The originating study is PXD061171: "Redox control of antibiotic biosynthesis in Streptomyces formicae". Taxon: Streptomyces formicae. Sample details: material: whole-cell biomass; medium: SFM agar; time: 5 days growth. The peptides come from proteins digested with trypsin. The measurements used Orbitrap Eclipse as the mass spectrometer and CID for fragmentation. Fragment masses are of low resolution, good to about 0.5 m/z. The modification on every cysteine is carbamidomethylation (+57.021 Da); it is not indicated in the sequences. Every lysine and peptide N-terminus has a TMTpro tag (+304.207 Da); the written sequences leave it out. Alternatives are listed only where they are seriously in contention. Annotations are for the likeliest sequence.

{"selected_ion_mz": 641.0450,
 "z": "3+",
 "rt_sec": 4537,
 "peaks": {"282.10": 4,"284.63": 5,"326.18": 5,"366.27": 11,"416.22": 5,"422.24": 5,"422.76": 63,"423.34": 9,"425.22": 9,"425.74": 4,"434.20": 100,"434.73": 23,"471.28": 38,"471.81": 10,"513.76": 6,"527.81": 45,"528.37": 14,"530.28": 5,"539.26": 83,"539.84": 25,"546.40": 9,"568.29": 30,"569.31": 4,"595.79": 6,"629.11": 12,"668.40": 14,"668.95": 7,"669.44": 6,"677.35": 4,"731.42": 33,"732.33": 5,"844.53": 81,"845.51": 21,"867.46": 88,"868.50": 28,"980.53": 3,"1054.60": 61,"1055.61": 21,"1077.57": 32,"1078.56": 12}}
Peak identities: y(4) (471.28); y(5) (568.29); y(5)^2 (284.63); y(8) (867.46); y(8)^2 (434.20); y(9) (980.53); y(10) (1077.57); y(10)^2 (539.26); y(11)^2 (595.79); b(3) (546.40); b(5) (731.42); b(5)^2 (366.27); b(6) (844.53); b(6)^2 (422.76); b(8) (1054.60); b(8)^2 (527.81); b(11)^2 (677.35); y(8)-H2O^2 (425.22); y(10)-H2O^2 (530.28); b(2)-NH3 (416.22); b(3)-H2O (528.37); b(11)-H2O^2 (668.40); y(5) iso1 (569.31); b(5) iso1 (732.33); b(6) iso1 (845.51); y(8) iso1 (868.50); b(8) iso1 (1055.61); y(10) iso1 (1078.56)
Call: AGIGQLPIPTTPPAQR 0.99
Elemental formula: C80[13C]7H146N22[15N]2O24
Calculated mass: 1920.1117 Da
Mass error: +0.7 ppm
Bond coverage: 7 of 15
Measured neutral mass: 1920.113 Da
Stretches of unproven order: A1-I3, G4-Q5, P9-T11, P13-R16